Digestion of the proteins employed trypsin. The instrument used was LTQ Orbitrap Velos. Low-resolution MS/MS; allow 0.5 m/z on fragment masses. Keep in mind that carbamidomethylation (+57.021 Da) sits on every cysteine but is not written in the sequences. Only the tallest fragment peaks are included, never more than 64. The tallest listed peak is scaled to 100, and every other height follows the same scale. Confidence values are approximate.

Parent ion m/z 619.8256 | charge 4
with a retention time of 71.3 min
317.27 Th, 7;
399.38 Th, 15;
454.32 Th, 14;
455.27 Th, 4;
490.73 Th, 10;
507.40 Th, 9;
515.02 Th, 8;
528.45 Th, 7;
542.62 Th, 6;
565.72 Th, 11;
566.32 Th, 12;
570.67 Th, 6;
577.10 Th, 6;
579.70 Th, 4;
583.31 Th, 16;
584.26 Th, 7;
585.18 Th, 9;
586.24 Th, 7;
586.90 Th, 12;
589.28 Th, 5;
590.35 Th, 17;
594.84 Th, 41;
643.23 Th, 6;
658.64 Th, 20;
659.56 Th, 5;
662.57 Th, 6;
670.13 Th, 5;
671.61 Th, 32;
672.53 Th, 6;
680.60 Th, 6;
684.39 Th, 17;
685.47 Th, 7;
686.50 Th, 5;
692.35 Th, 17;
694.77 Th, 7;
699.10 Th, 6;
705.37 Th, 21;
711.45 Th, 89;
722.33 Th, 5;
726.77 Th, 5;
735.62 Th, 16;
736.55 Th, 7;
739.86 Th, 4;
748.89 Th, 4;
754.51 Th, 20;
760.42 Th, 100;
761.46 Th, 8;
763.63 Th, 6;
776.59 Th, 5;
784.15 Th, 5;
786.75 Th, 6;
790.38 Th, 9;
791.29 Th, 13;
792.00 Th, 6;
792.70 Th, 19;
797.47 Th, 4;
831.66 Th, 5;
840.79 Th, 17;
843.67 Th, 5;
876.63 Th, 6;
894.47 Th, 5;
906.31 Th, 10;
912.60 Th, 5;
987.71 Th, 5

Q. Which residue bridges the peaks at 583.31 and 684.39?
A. Gap: 101.08 | Match: threonine (T) | Residue mass: 101.05

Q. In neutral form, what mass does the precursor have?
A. 2475.273 Da, i.e. (m/z − 1.00728) × 4.

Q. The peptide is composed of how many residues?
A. Its length is 24 residues.

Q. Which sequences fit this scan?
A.
1. TPFGTYGGLLKGLSATDLTEHAAR (confidence 99%)

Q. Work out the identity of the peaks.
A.
  317.27 y3
  399.38 y7^2
  454.32 y4
  455.27 y4 isotope
  490.73 y14^3
  507.40 y9^2
  566.32 y5-NH3 or y16^3
  583.31 y5
  584.26 y5 isotope
  585.18 y17^3
  658.64 y19^3
  671.61 y13^2
  684.39 y6
  685.47 y6 isotope
  692.35 y20^3
  711.45 y21^3
  735.62 y14^2
  760.42 y22^3
  792.00 y15^2
  797.47 y7
  840.79 b17^2
  912.60 y8